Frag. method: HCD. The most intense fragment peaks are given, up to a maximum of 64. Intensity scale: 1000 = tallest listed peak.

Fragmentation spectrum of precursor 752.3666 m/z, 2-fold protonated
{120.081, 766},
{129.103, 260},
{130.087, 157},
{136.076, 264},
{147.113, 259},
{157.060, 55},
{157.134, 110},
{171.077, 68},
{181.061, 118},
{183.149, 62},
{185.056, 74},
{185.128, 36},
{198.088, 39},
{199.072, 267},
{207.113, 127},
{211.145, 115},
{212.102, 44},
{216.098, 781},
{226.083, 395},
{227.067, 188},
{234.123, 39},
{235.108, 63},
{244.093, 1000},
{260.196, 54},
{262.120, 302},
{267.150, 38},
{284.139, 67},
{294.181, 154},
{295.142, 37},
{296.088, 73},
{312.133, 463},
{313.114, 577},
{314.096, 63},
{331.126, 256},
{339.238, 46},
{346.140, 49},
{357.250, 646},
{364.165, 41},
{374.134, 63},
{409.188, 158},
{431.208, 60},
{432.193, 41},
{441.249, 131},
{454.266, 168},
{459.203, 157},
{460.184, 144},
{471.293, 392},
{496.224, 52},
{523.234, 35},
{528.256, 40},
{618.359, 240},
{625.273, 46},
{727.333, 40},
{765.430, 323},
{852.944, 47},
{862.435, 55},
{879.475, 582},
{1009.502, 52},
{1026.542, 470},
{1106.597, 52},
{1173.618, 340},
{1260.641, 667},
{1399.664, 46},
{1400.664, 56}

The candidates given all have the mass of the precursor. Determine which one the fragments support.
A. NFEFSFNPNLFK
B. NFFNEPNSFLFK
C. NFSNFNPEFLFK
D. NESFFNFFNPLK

D. Matched b and y ions: 6 for A, 5 for B, 3 for C and 12 for D.

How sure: confident
Peak labels: b2+ at 244.09, a2+ at 216.10, imm. F at 120.08, y10+ at 1260.64, y3+ at 357.25, y7+ at 879.48, b3-H2O+ at 313.11, y8+ at 1026.54, b2-H2O+ at 226.08, y4+ at 471.29, y9+ at 1173.62, y6+ at 765.43, int(FN) at 262.12, y1-H2O+ at 129.10, y1+ at 147.11, b3+ at 331.13, y5+ at 618.36, b2-NH3+ at 227.07, y4-NH3+ at 454.27, int(FFN) at 409.19, y1-NH3+ at 130.09, b4-H2O+ at 460.18, int(SF-CO) at 207.11, int(PL) at 211.15, b3-NH3+ at 314.10, int(SF) at 235.11, int(PL-CO) at 183.15, y2+ at 260.20, y3-H2O+ at 339.24, int(NP) at 212.10, int(FN-CO) at 234.12, int(FF-CO) at 267.15, int(FF) at 295.14, int(NFFN) at 523.23